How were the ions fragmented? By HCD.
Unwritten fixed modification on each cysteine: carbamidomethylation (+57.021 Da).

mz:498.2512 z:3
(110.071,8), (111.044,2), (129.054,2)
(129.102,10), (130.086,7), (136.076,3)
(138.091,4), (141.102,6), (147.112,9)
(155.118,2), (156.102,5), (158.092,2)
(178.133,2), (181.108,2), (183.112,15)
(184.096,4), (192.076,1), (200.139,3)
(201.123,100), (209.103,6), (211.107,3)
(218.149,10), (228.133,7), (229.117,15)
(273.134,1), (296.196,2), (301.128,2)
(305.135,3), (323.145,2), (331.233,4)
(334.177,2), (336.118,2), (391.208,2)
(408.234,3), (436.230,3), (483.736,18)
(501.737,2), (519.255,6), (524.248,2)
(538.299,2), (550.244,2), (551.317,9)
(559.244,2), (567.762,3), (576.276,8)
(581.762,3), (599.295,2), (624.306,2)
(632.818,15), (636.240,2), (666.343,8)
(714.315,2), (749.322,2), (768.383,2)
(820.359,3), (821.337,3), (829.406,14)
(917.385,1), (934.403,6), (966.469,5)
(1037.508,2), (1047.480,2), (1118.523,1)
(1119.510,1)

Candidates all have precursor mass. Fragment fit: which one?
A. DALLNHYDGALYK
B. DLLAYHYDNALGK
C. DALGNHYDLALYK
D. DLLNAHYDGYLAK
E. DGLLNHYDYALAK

Option D. Matched b and y ions per candidate: 6 for A, 4 for B, 1 for C, 14 for D and 4 for E.

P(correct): 0.99
Identified fragments: 110.071 (H immonium) | 129.102 (y1-H2O) | 130.086 (y1-NH3) | 136.076 (Y immonium) | 147.112 (y1) | 181.108 (int(AH-CO)) | 200.139 (y2-H2O) | 201.123 (a2) | 209.103 (int(AH)) | 211.107 (b2-H2O) | 218.149 (y2) | 228.133 (int(LN)) | 229.117 (b2) | 273.134 (int(HY-CO)) | 301.128 (int(HY)) | 323.145 (int(NAH)) | 331.233 (y3) | 334.177 (int(GYL)) | 336.118 (int(YDG)) | 436.230 (int(LNAH)) | 483.736 (y8++) | 519.255 (y9++) | 551.317 (y5) | 567.762 (y10-NH3++) | 576.276 (y10++) | 581.762 (b10++) | 624.306 (y11-NH3++) | 632.818 (y11++) | 666.343 (y6) | 829.406 (y7) | 966.469 (y8) | 1037.508 (y9)